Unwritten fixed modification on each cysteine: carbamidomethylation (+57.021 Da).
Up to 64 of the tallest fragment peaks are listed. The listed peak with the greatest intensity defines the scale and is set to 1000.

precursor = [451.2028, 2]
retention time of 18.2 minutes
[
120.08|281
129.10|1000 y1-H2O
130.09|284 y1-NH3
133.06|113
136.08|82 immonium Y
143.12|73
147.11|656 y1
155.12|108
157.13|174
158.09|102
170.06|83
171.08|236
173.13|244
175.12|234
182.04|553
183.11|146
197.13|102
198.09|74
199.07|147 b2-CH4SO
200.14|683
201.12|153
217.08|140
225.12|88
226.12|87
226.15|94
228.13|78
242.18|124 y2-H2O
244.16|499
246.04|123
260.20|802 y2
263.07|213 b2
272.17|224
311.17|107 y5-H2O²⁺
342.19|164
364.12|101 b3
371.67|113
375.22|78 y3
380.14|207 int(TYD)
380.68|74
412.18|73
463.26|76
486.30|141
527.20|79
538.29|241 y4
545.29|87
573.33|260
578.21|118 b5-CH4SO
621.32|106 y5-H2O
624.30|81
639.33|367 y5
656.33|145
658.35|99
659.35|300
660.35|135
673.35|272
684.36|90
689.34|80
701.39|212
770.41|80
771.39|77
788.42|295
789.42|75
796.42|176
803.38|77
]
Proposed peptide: DM[+15.9949]TYDIK, firm, 99%
Elemental formula: C38H60N8O15S | Cleavages seen: 5 of 6 | From protein: SH3 domain-containing protein (pix-1, Q21430) | Protein's organism: Caenorhabditis elegans

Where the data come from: The sample was prepared from Caenorhabditis elegans. The proteins had been digested by trypsin. Fragment spectra were generated by HCD and measured on Orbitrap Exploris 480.